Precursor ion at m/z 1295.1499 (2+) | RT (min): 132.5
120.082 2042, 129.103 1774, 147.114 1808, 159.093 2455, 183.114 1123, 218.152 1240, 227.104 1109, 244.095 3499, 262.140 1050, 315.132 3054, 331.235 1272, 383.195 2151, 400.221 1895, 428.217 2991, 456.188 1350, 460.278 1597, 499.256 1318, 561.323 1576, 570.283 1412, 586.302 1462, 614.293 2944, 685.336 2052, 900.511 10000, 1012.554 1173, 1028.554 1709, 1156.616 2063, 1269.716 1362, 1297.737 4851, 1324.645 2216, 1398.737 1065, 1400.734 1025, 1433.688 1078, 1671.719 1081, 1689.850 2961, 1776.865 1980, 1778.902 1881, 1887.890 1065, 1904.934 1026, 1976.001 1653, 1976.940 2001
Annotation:
147.114  y1 +K
218.152  y2 +A
331.235  y3 +I
460.278  y4 +E
561.323  y5 +T
900.511  y8 +PEI
1028.554  y9 +Q
1156.616  y10 +Q
1269.716  y11 +L
1398.737  y12 +E
1689.850  y15 +GSF
1904.934  y17 +QS
1976.001  y18 +A
244.095  b3 +AGD
315.132  b4 +A
428.217  b5 +L
614.293  b6 +W
685.336  b7 +A
1433.688  b14
129.103  y1-H2O
400.221  a5
586.302  a6
227.104  int PE
499.256  int ELQQ
570.283  int PEITE
120.082  imm(F)
159.093  imm(W)
Candidate peptides:
  AGDALWAQSGSFELQQPEITEIAK (0.99)
PTMs: none
Chemical formula: C115H177N29O39
Calculated mass: 2588.2758 Da
Precursor error: +3.6 ppm
Intensity explained: 72%
Bonds covered: 16 of 23
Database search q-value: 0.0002

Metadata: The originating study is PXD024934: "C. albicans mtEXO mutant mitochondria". Organism(s): Candida albicans. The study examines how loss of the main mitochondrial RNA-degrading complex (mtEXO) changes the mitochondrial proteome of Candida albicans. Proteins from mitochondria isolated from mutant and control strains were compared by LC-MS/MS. Proteins were digested with trypsin. These are HCD spectra acquired on LTQ Orbitrap Elite.